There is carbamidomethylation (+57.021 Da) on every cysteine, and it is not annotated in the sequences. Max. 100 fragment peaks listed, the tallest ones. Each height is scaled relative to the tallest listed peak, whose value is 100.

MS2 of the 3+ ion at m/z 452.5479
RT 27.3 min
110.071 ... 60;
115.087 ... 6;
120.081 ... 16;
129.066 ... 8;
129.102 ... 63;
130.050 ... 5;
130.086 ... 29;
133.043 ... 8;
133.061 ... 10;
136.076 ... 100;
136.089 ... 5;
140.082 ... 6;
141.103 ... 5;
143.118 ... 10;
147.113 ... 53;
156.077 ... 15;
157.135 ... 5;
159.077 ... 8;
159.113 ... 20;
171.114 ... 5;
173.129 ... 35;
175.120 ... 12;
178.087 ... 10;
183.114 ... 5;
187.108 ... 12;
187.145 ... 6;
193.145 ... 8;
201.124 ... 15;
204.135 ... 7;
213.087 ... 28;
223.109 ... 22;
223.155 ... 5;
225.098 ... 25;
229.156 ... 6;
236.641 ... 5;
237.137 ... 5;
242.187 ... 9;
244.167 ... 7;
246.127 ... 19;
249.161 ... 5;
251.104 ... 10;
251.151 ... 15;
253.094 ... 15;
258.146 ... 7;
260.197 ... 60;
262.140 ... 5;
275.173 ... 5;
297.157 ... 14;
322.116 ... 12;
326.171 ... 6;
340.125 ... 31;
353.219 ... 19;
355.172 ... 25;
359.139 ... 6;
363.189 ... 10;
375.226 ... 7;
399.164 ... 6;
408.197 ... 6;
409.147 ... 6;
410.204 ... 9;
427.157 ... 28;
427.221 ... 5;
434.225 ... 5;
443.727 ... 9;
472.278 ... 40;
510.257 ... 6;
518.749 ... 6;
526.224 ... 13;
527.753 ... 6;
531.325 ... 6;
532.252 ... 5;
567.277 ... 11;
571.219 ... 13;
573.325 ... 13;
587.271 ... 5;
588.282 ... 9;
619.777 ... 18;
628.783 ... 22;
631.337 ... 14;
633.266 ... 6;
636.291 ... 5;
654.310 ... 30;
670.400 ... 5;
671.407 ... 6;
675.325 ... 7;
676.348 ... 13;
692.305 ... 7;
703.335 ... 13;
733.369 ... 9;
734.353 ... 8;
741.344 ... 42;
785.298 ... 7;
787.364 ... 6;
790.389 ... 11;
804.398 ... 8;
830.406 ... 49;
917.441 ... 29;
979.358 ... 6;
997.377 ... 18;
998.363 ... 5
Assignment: VSDHSPCTPDLK
Confidence: near certain
Chemical formula: C56H90N16O21S; Precursor mass error: +2.3 ppm; Explained intensity: 42%; Bond coverage: 10 of 11; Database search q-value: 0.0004; Source protein: allantoinase (zgc:103559, A0AB13ABT0); Location: 312-323; Species: Danio rerio; Neutral mass: 1354.622 Da; Specificity: one end was not made by the enzyme
Fragment ions: 129.102 (y1-H2O), 110.071 (H immonium), 260.197 (y2), 147.113 (y1), 830.406 (y7), 472.278 (y4), 340.125 (int SDH), 917.441 (y8), 130.086 (y1-NH3), 427.157 (int SDHS), 628.783 (y11^2), 159.113 (a2), 619.777 (y11-H2O^2), 573.325 (y5), 526.224 (b5), 571.219 (int PCTPD), 322.116 (int SDH-H2O), 187.108 (b2), 242.187 (y2-H2O), 133.043 (C(cam) immonium), 375.226 (y3), 527.753 (y9^2), 326.171 (int PDL), 359.139 (int PCT), 518.749 (y9-H2O^2), 236.641 (y4^2), 427.221 (int TPDL)

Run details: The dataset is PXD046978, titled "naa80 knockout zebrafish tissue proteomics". The sample analysed here came from Danio rerio. Tissue lysis in NP-40 buffer, reduction/alkylation, protein aggregation capture on magnetic beads, trypsin/LysC digestion, C18 desalting; nanoLC 50 cm C18, 195 min gradient, Orbitrap Exploris 480 DDA Top15 HCD. The sample: material: gut; genotype: wild type. Enzymatic digestion was performed using trypsin. The measurements used Orbitrap Exploris 480 as the mass spectrometer and HCD for fragmentation.